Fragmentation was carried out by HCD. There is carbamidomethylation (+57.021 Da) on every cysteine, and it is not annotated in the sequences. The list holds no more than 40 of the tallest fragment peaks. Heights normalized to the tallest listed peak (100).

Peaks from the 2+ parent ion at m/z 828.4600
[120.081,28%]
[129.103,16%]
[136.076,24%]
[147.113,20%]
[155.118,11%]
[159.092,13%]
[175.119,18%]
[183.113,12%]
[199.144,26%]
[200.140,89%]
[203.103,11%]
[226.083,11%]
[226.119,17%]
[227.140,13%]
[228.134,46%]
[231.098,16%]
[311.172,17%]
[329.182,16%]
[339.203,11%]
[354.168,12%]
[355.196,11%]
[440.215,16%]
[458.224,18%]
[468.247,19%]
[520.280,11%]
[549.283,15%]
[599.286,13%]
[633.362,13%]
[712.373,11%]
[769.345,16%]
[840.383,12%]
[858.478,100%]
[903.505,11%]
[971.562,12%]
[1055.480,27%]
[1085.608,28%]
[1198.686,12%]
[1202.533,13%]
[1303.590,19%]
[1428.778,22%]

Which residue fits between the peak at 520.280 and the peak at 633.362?
The gap is 113.082, which matches leucine or isoleucine (L/I), residue mass 113.084.

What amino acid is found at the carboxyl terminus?
K (lysine).

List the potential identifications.
NITELNLPQLEMLK (0.99)

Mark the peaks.
129.103 -> y1-H2O; 147.113 -> y1; 200.140 -> a2; 203.103 -> internal-TE-CO; 226.119 -> internal-PQ; 228.134 -> b2; 231.098 -> internal-TE; 311.172 -> b3-H2O; 329.182 -> b3; 339.203 -> internal-LPQ; 440.215 -> b4-H2O; 458.224 -> b4; 468.247 -> internal-PQLE; 520.280 -> y4; 599.286 -> internal-PQLEM; 633.362 -> y5; 712.373 -> internal-PQLEML; 858.478 -> y7; 971.562 -> y8; 1085.608 -> y9; 1198.686 -> y10; 1428.778 -> y12

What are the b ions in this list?
b2, b3 and b4.

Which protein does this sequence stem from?
Prefoldin subunit 5 (PFDN5, Q99471), residues 6 to 19.